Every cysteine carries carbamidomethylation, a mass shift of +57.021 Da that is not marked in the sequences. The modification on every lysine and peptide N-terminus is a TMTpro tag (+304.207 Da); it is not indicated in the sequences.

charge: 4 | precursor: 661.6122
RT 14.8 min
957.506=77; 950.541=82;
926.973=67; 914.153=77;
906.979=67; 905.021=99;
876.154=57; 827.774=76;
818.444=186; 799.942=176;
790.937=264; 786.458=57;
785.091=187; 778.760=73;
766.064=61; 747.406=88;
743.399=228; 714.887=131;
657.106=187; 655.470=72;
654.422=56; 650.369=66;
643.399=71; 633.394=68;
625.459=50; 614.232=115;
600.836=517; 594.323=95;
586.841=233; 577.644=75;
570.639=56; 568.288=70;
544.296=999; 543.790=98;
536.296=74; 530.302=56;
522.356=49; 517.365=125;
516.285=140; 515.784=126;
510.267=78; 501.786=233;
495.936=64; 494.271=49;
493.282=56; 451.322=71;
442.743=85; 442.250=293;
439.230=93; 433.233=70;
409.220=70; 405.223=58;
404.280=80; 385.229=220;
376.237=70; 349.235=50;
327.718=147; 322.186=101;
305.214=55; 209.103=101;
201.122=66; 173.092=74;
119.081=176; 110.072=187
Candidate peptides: {"VIHDNFGIVEGLMTTVHAITAT": "90%"}
Mods: only the fixed ones | Explained intensity: 60% | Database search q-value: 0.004 | Protein match: Glyceraldehyde-3-phosphate dehydrogenase (GAPDH, P04406) | Position in protein: 163-184 | Measured neutral mass: 2642.420 Da | Order not fixed by the main ion series: M13-T20, A21-T22
Ions assigned:
957.506=77 <b15-H2O 2+>; 950.541=82 <?>;
926.973=67 <?>; 914.153=77 <?>;
906.979=67 <b14-H2O 2+>; 905.021=99 <?>;
876.154=57 <?>; 827.774=76 <?>;
818.444=186 <b20 3+>; 799.942=176 <b12 2+>;
790.937=264 <b12-H2O 2+>; 786.458=57 <?>;
785.091=187 <?>; 778.760=73 <?>;
766.064=61 <?>; 747.406=88 <?>;
743.399=228 <b11 2+>; 714.887=131 <b10 2+>;
657.106=187 <parent-H2O 4+>; 655.470=72 <?>;
654.422=56 <b3>; 650.369=66 <b9 2+>;
643.399=71 <?>; 633.394=68 <?>;
625.459=50 <?>; 614.232=115 <?>;
600.836=517 <b8 2+>; 594.323=95 <?>;
586.841=233 <?>; 577.644=75 <?>;
570.639=56 <?>; 568.288=70 <?>;
544.296=999 <b7 2+>; 543.790=98 <?>;
536.296=74 <?>; 530.302=56 <?>;
522.356=49 <?>; 517.365=125 <b2>;
516.285=140 <b6 2+ 13C>; 515.784=126 <b6 2+>;
510.267=78 <?>; 501.786=233 <?>;
495.936=64 <?>; 494.271=49 <?>;
493.282=56 <?>; 451.322=71 <?>;
442.743=85 <?>; 442.250=293 <b5 2+>;
439.230=93 <int TTVH>; 433.233=70 <?>;
409.220=70 <int TVHA>; 405.223=58 <?>;
404.280=80 <b1>; 385.229=220 <b4 2+>;
376.237=70 <?>; 349.235=50 <?>;
327.718=147 <b3 2+>; 322.186=101 <int HAI>;
305.214=55 <intact tag>; 209.103=101 <int HA>;
201.122=66 <int TV>; 173.092=74 <y2-H2O>;
119.081=176 <?>; 110.072=187 <immonium H>

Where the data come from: The origin of the sample is Homo sapiens. Recorded for this sample: run type: fraction series; material: spinal cord tissue; extract: high-pH reversed-phase peptide fraction; fraction: 54. The digest was prepared with trypsin. Data were collected with HCD fragmentation on Orbitrap Astral.